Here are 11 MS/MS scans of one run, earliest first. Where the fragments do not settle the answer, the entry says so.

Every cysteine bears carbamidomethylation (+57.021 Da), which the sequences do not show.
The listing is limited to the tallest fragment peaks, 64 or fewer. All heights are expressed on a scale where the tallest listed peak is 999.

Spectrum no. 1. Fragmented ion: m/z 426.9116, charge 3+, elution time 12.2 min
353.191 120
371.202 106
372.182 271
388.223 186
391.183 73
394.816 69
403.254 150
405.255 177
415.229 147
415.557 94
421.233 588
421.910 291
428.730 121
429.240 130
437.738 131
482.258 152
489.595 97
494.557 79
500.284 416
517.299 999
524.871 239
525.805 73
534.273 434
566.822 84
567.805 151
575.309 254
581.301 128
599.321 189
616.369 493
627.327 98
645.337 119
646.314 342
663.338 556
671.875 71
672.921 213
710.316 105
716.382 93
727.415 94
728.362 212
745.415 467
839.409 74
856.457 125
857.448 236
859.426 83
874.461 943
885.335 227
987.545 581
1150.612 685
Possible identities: {"KYIEEVNKQK": "near certain"}
Formula: C57H95N15O18
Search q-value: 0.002
Neutral mass: 1277.713 Da
Ion assignments:
353.191 120 unknown
371.202 106 internal NKQ
372.182 271 unknown
388.223 186 b3-NH3
391.183 73 unknown
394.816 69 unknown
403.254 150 unknown
405.255 177 b3
415.229 147 unknown
415.557 94 unknown
421.233 588 p-NH3(3+)
421.910 291 unknown
428.730 121 y7-H2O(2+)
429.240 130 unknown
437.738 131 y7(2+)
482.258 152 unknown
489.595 97 unknown
494.557 79 unknown
500.284 416 y4-NH3
517.299 999 y4
524.871 239 unknown
525.805 73 unknown
534.273 434 unknown
566.822 84 unknown
567.805 151 unknown
575.309 254 unknown
581.301 128 unknown
599.321 189 unknown
616.369 493 y5
627.327 98 unknown
645.337 119 b5-H2O
646.314 342 b5-NH3
663.338 556 b5
671.875 71 unknown
672.921 213 unknown
710.316 105 unknown
716.382 93 unknown
727.415 94 y6-H2O
728.362 212 unknown
745.415 467 y6
839.409 74 unknown
856.457 125 y7-H2O
857.448 236 y7-NH3
859.426 83 b7-NH3
874.461 943 y7
885.335 227 unknown
987.545 581 y8
1150.612 685 y9

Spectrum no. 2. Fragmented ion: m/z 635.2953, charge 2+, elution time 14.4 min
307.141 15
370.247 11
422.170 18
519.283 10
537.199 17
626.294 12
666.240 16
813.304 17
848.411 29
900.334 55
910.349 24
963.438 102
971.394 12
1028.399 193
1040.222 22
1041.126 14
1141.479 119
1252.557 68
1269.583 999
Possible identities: {"KLGASFEDDCK": "near certain"}
Formula: C53H84N14O20S
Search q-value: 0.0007
Neutral mass: 1268.576 Da
Ion assignments:
307.141 15 y2
370.247 11 b4
422.170 18 y3
519.283 10 unknown
537.199 17 y4
626.294 12 p-H2O(2+)
666.240 16 y5
813.304 17 y6
848.411 29 b8
900.334 55 y7
910.349 24 unknown
963.438 102 b9
971.394 12 unknown
1028.399 193 y9
1040.222 22 unknown
1041.126 14 unknown
1141.479 119 y10
1252.557 68 unknown
1269.583 999 p

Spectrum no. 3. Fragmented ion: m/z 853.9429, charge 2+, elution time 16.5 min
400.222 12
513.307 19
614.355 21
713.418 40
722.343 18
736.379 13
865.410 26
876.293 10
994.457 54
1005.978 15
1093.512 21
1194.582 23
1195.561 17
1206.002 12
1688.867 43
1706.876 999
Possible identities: {"VGKDLTVEEGYAAAQR": "very likely"}
Formula: C73H119N21O26
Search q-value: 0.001
Neutral mass: 1705.871 Da
Ion assignments:
400.222 12 b4
513.307 19 b5
614.355 21 b6
713.418 40 b7
722.343 18 unknown
736.379 13 y7
865.410 26 unknown
876.293 10 unknown
994.457 54 y9
1005.978 15 unknown
1093.512 21 unknown
1194.582 23 y11
1195.561 17 unknown
1206.002 12 unknown
1688.867 43 unknown
1706.876 999 p

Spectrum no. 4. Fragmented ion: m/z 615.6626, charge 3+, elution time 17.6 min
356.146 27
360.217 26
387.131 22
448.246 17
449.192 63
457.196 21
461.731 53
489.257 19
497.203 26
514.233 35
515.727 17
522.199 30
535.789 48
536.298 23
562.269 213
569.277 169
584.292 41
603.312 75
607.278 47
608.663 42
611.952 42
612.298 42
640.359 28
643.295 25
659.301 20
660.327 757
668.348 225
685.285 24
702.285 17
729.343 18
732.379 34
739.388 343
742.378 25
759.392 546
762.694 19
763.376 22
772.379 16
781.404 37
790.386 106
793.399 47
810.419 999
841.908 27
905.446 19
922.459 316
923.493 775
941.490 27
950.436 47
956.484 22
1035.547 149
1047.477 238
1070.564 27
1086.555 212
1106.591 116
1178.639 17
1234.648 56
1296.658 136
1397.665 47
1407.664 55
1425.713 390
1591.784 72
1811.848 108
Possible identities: {"RNPSNVAAIYVGNENVK": "near certain"}
Formula: C79H129N25O26
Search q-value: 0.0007
Neutral mass: 1843.966 Da
Ion assignments:
356.146 27 unknown
360.217 26 y3
387.131 22 unknown
448.246 17 unknown
449.192 63 unknown
457.196 21 unknown
461.731 53 y8(2+)
489.257 19 y4
497.203 26 unknown
514.233 35 unknown
515.727 17 unknown
522.199 30 unknown
535.789 48 unknown
536.298 23 unknown
562.269 213 unknown
569.277 169 b5
584.292 41 unknown
603.312 75 y5
607.278 47 unknown
608.663 42 unknown
611.952 42 unknown
612.298 42 unknown
640.359 28 unknown
643.295 25 y6-NH3
659.301 20 unknown
660.327 757 y6
668.348 225 b6
685.285 24 unknown
702.285 17 unknown
729.343 18 unknown
732.379 34 unknown
739.388 343 b7
742.378 25 y7-NH3
759.392 546 y7
762.694 19 unknown
763.376 22 unknown
772.379 16 unknown
781.404 37 unknown
790.386 106 unknown
793.399 47 b8-NH3
810.419 999 b8
841.908 27 unknown
905.446 19 y8-NH3
922.459 316 y8
923.493 775 b9
941.490 27 unknown
950.436 47 unknown
956.484 22 unknown
1035.547 149 y9
1047.477 238 unknown
1070.564 27 unknown
1086.555 212 b10
1106.591 116 y10
1178.639 17 unknown
1234.648 56 unknown
1296.658 136 unknown
1397.665 47 unknown
1407.664 55 unknown
1425.713 390 unknown
1591.784 72 unknown
1811.848 108 unknown

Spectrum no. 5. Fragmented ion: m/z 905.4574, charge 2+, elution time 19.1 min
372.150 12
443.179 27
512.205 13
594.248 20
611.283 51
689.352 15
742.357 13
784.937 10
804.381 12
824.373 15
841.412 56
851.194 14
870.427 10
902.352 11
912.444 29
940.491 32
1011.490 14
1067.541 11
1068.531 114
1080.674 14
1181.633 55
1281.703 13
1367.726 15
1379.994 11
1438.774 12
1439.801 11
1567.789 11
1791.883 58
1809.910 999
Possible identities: {"NQEASVLGAVACAQHVR": "very likely"}
Formula: C74H124N26O25S
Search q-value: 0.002
Neutral mass: 1808.900 Da
Ion assignments:
372.150 12 b3
443.179 27 unknown
512.205 13 b5-H2O
594.248 20 unknown
611.283 51 b6-H2O
689.352 15 unknown
742.357 13 unknown
784.937 10 unknown
804.381 12 unknown
824.373 15 y7-NH3
841.412 56 y7
851.194 14 unknown
870.427 10 b9
902.352 11 unknown
912.444 29 unknown
940.491 32 y8
1011.490 14 unknown
1067.541 11 unknown
1068.531 114 y10
1080.674 14 unknown
1181.633 55 y11
1281.703 13 unknown
1367.726 15 y13
1379.994 11 unknown
1438.774 12 y14
1439.801 11 unknown
1567.789 11 y15
1791.883 58 unknown
1809.910 999 p

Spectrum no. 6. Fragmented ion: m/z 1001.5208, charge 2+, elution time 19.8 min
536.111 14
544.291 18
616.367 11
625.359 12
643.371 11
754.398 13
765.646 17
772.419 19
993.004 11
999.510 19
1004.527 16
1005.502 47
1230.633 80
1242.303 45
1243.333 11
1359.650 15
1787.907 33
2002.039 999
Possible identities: {"TITLDVEPSDSIDNVKQK": "very likely"}
Formula: C85H144N22O33
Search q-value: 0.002
Neutral mass: 2001.027 Da
Ion assignments:
536.111 14 unknown
544.291 18 b5
616.367 11 y5
625.359 12 b6-H2O
643.371 11 b6
754.398 13 b7-H2O
765.646 17 unknown
772.419 19 b7
993.004 11 p-NH3(2+)
999.510 19 unknown
1004.527 16 unknown
1005.502 47 unknown
1230.633 80 y11
1242.303 45 unknown
1243.333 11 unknown
1359.650 15 y12
1787.907 33 y16
2002.039 999 p

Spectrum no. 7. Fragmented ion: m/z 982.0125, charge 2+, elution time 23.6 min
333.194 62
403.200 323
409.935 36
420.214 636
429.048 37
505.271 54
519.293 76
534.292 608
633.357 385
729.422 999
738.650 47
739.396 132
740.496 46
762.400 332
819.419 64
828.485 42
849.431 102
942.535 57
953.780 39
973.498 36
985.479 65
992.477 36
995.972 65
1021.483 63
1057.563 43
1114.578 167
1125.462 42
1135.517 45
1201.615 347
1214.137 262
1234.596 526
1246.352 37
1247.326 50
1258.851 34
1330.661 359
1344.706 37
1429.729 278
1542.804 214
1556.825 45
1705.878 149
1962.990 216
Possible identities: {"ISYIVESNDNVPLVSTGR": "very likely"}
Formula: C85H139N23O30
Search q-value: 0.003
Neutral mass: 1962.010 Da
Ion assignments:
333.194 62 y3
403.200 323 y4-NH3
409.935 36 unknown
420.214 636 y4
429.048 37 unknown
505.271 54 unknown
519.293 76 y5
534.292 608 unknown
633.357 385 unknown
729.422 999 y7
738.650 47 unknown
739.396 132 unknown
740.496 46 unknown
762.400 332 unknown
819.419 64 unknown
828.485 42 y8
849.431 102 unknown
942.535 57 y9
953.780 39 unknown
973.498 36 p-NH3(2+)
985.479 65 unknown
992.477 36 unknown
995.972 65 unknown
1021.483 63 b9
1057.563 43 y10
1114.578 167 unknown
1125.462 42 unknown
1135.517 45 b10
1201.615 347 unknown
1214.137 262 unknown
1234.596 526 b11
1246.352 37 unknown
1247.326 50 unknown
1258.851 34 unknown
1330.661 359 unknown
1344.706 37 unknown
1429.729 278 unknown
1542.804 214 unknown
1556.825 45 unknown
1705.878 149 unknown
1962.990 216 unknown

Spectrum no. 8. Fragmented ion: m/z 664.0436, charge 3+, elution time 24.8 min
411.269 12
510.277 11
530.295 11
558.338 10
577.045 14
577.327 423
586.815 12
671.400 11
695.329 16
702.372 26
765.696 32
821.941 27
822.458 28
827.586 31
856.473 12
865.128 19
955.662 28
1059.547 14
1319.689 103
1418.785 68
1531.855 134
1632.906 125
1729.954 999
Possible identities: {"FIPTLVFLNDKGEIVER": "near certain"}
Formula: C93H148N22O26
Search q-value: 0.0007
Neutral mass: 1989.109 Da
Ion assignments:
411.269 12 unknown
510.277 11 unknown
530.295 11 unknown
558.338 10 unknown
577.045 14 unknown
577.327 423 y15(3+)
586.815 12 y10(2+)
671.400 11 b6
695.329 16 unknown
702.372 26 y6
765.696 32 unknown
821.941 27 unknown
822.458 28 unknown
827.586 31 unknown
856.473 12 y15-H2O(2+)
865.128 19 unknown
955.662 28 unknown
1059.547 14 y9
1319.689 103 y11
1418.785 68 y12
1531.855 134 y13
1632.906 125 y14
1729.954 999 y15

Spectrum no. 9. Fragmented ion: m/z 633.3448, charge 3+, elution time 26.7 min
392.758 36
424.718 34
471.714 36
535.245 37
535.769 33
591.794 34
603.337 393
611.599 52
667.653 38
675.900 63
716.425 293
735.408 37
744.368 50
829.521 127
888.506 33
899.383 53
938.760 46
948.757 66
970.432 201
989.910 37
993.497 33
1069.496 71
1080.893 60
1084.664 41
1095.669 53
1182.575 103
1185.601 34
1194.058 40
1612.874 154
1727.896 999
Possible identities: {"GIDFDEHGVVLISDIIR": "near certain"}
Formula: C85H136N22O27
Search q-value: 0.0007
Neutral mass: 1897.013 Da
Ion assignments:
392.758 36 unknown
424.718 34 unknown
471.714 36 unknown
535.245 37 b10(2+)
535.769 33 unknown
591.794 34 b11(2+)
603.337 393 y5
611.599 52 unknown
667.653 38 unknown
675.900 63 y12(2+)
716.425 293 y6
735.408 37 unknown
744.368 50 unknown
829.521 127 y7
888.506 33 unknown
899.383 53 unknown
938.760 46 unknown
948.757 66 unknown
970.432 201 b9
989.910 37 unknown
993.497 33 unknown
1069.496 71 b10
1080.893 60 unknown
1084.664 41 y10
1095.669 53 unknown
1182.575 103 b11
1185.601 34 unknown
1194.058 40 unknown
1612.874 154 y14
1727.896 999 y15

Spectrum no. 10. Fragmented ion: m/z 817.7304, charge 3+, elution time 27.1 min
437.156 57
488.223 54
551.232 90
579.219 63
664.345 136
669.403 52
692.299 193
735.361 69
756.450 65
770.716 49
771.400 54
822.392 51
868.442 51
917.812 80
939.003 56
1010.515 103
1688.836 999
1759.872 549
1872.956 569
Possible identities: {"AACEFLAPDFGDDDRALLDALR": "toss-up"}
Neutral mass: 2450.169 Da
Ion assignments:
437.156 57 unknown
488.223 54 unknown
551.232 90 unknown
579.219 63 unknown
664.345 136 unknown
669.403 52 unknown
692.299 193 unknown
735.361 69 unknown
756.450 65 unknown
770.716 49 unknown
771.400 54 unknown
822.392 51 unknown
868.442 51 unknown
917.812 80 unknown
939.003 56 unknown
1010.515 103 y18(2+)
1688.836 999 y15
1759.872 549 y16
1872.956 569 y17

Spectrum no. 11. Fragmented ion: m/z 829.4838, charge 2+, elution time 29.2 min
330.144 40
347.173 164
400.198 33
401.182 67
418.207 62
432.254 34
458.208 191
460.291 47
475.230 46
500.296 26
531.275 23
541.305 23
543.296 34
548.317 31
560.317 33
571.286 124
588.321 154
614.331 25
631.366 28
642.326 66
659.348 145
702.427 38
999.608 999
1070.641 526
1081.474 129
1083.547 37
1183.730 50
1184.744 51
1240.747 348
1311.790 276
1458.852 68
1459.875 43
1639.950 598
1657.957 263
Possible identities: {"QAFAGLAPTVLESLLK": "very likely"}
Formula: C77H128N18O22
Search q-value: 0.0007
Neutral mass: 1656.953 Da
Ion assignments:
330.144 40 b3-NH3
347.173 164 b3
400.198 33 b4-H2O
401.182 67 b4-NH3
418.207 62 b4
432.254 34 unknown
458.208 191 b5-NH3
460.291 47 unknown
475.230 46 b5
500.296 26 unknown
531.275 23 unknown
541.305 23 unknown
543.296 34 unknown
548.317 31 unknown
560.317 33 a6
571.286 124 b6-NH3
588.321 154 b6
614.331 25 unknown
631.366 28 unknown
642.326 66 b7-NH3
659.348 145 b7
702.427 38 unknown
999.608 999 y9
1070.641 526 y10
1081.474 129 unknown
1083.547 37 unknown
1183.730 50 y11
1184.744 51 unknown
1240.747 348 y12
1311.790 276 y13
1458.852 68 y14
1459.875 43 unknown
1639.950 598 unknown
1657.957 263 p

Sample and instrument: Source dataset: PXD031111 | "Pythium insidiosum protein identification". Species sampled: Pythium sp. PV So7. Conditions of this sample: strain: Pi-S; material: cell-free culture filtrate; medium: Sabouraud dextrose broth; time: 7 days; treatment: 25 °C (ambient temperature). The proteins were cleaved with trypsin. The instrument in this experiment was Bruker Daltonics micrOTOF series.